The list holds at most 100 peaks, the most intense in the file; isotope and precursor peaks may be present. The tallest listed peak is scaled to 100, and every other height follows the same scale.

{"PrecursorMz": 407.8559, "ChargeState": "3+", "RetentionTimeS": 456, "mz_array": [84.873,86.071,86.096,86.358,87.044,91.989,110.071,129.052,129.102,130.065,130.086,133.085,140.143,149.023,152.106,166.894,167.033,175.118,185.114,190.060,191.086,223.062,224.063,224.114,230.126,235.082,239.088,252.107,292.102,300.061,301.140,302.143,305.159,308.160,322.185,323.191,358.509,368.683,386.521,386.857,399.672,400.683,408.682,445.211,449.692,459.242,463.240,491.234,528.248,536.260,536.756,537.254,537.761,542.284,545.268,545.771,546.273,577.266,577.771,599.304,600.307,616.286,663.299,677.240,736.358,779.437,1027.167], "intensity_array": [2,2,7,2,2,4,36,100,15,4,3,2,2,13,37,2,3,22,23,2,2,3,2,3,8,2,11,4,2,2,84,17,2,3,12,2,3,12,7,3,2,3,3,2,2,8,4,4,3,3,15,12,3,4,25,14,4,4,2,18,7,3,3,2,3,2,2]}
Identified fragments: 175.118 = y1+; 322.185 = y2+; 459.242 = y3+; 230.126 = y3++; 663.299 = y5+; 400.683 = y6++; 308.160 = b2+; 616.286 = b5+; 305.159 = y2-NH3+; 542.284 = y4-CH4SO+; 599.304 = y5-CH4SO+; 736.358 = y6-CH4SO+; 368.683 = y6-CH4SO++; 386.521 = parent-CH4SO+++; 110.071 = imm(H); 323.191 = y2+ iso1; 386.857 = parent-CH4SO+++ iso1; 600.307 = y5-CH4SO+ iso1
Candidates, best first:
1. [Gln->pyro-Glu]-QK[Crotonyl]NHGM[Oxidation]HFR | 0.99
Modifications: cyclisation to pyroglutamate on the N-terminus, crotonylation on K2 and oxidation on M6
Molecular formula: C53H76N18O14S
Mass error: -4.1 ppm
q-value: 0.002
Measured neutral mass: 1220.546 Da
Order not shown by the fragments: Q1-K2

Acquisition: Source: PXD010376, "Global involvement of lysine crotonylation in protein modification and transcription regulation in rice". Taxon: Oryza sativa. enzyme=trypsin. Recorded with HCD fragmentation (instrument: Q Exactive).